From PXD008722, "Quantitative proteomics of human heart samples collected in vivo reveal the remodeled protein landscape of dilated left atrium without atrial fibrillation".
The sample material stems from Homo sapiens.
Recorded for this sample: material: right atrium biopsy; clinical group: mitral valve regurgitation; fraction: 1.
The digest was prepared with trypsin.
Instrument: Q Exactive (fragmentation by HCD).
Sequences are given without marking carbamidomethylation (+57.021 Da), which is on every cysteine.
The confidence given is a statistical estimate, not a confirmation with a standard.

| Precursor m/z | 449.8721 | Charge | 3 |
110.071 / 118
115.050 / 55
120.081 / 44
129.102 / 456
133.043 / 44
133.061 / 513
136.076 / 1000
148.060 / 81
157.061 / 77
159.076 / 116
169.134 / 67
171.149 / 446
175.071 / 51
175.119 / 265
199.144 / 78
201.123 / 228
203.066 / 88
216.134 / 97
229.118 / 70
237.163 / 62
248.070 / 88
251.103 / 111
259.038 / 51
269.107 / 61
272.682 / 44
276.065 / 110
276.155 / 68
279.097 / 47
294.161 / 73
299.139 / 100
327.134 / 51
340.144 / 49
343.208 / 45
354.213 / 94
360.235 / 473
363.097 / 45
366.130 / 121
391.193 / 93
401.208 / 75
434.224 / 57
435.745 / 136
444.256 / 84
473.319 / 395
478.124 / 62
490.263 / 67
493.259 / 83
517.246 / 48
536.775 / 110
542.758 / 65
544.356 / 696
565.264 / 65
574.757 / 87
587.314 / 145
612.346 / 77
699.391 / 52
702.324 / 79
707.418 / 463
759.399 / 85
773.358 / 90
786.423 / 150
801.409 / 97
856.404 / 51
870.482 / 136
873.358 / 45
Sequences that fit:
* DCSDYYAIGKR - 0.99
PTMs: only the fixed ones; Formula: C57H86N16O20S; Share of listed intensity explained: 54%; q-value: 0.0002; From protein: Fibroleukin (FGL2, Q14314); Residues: 212-222; Organism: Homo sapiens; Stretches of unproven order: D1-C2, G9-K10
Peak identities: C(cam) immonium (133.043), Y immonium (136.076), int(SD-CO) (175.071), y1+ (175.119), int(SD) (203.066), y4++ (237.163), a2+ (248.070), int(DY-CO) (251.103), y5++ (272.682), b2+ (276.065), int(DY) (279.097), int(YY-CO) (299.139), int(YY) (327.134), y3-NH3+ (343.208), y6++ (354.213), y3+ (360.235), b3+ (363.097), int(SDY) (366.130), y7++ (435.745), y4+ (473.319), b4+ (478.124), y8++ (493.259), y9++ (536.775), y5+ (544.356), y6+ (707.418), y7+ (870.482)